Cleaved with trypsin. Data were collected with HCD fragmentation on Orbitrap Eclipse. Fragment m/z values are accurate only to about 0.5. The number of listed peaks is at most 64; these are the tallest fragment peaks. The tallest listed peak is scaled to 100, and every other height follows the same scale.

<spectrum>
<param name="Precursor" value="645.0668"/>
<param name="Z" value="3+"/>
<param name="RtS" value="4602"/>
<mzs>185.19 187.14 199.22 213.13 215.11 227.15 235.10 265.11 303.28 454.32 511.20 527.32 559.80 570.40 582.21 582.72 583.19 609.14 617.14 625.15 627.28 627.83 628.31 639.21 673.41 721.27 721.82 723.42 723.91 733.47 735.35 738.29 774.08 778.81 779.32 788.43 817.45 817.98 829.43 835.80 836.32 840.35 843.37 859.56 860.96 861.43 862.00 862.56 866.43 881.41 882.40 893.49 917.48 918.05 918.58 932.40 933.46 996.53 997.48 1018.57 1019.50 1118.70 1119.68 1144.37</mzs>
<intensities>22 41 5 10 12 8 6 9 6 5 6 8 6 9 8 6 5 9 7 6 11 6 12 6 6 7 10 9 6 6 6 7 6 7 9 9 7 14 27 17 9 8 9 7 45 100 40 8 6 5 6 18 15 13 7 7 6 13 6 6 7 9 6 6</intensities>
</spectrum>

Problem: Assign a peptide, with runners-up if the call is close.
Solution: VLSSTTLLPRQPLPLGIK
Confidence: very strong, 99%

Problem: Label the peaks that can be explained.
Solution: 185.19 -> a2 | 213.13 -> b2 | 527.32 -> y5 | 559.80 -> y10^2 | 723.42 -> y13^2 | 774.08 -> y14^2 | 817.98 -> y15^2 | 861.43 -> y16^2 | 917.48 -> y17^2 | 1118.70 -> y10 | 1119.68 -> y10+i

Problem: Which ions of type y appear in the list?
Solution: y5, y10, y13, y14, y15, y16 and y17.

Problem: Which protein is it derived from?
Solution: Paralemmin-1 (PALM, O75781), residues 187 to 204.